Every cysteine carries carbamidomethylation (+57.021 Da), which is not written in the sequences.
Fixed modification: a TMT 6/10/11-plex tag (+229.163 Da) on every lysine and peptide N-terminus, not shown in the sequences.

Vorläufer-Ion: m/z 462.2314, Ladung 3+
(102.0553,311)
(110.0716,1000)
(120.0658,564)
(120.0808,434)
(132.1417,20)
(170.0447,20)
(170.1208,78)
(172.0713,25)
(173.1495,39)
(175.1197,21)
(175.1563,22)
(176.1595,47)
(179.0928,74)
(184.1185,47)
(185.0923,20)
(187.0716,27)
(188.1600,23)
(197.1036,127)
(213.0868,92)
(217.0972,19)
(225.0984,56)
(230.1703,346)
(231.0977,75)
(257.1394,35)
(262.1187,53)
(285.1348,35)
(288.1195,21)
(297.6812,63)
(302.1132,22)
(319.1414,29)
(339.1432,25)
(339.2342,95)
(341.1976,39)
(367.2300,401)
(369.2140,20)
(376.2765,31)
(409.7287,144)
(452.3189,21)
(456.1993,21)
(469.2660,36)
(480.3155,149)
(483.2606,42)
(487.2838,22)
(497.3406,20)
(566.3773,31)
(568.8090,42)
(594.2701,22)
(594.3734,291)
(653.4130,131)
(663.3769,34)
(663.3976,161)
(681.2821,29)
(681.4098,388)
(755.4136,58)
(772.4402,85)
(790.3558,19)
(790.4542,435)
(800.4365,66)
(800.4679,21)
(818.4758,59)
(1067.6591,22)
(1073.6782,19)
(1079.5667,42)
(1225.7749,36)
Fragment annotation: 102.0553 = y_1-H2O, 110.0716 = imm(H), 120.0658 = y_1, 120.0808 = imm(F), 172.0713 = internal-NG, 184.1185 = b_1 2+, 187.0716 = internal-GE, 197.1036 = internal-SH-CO, 225.0984 = internal-SH, 230.1703 = whole tag, 231.0977 = y_2-H2O, 257.1394 = internal-HF-CO, 262.1187 = internal-FN, 285.1348 = internal-HF, 288.1195 = y_3-H2O, 297.6812 = b_3 2+, 319.1414 = internal-FNG, 339.1432 = internal-NSH, 339.2342 = a_1, 341.1976 = b_4 2+, 367.2300 = b_1, 409.7287 = b_5 2+, 452.3189 = a_2, 456.1993 = internal-HFNG, 480.3155 = b_2, 483.2606 = b_6 2+, 663.3769 = b_4-H2O, 800.4365 = b_5-H2O, 1079.5667 = b_7
Possible identities:
* HLNSHFNGET (confidence 99%)
Mods: only the fixed ones
Error: -0.8 ppm
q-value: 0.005
From protein: TRAF family member-associated NF-kappa-B activator (TANK, Q92844)
Taxon: Homo sapiens
Neutral mass: 1383.672 Da
Order not shown by the fragments: G8-E9

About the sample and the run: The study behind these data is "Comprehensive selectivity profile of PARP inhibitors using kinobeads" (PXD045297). The origin of the sample is Homo sapiens. Sample details: material: lysate mix of HEK293, K-562, HepG2 cells and placenta; method: kinobeads pull-down, TMT labelled. The digesting enzyme was trypsin.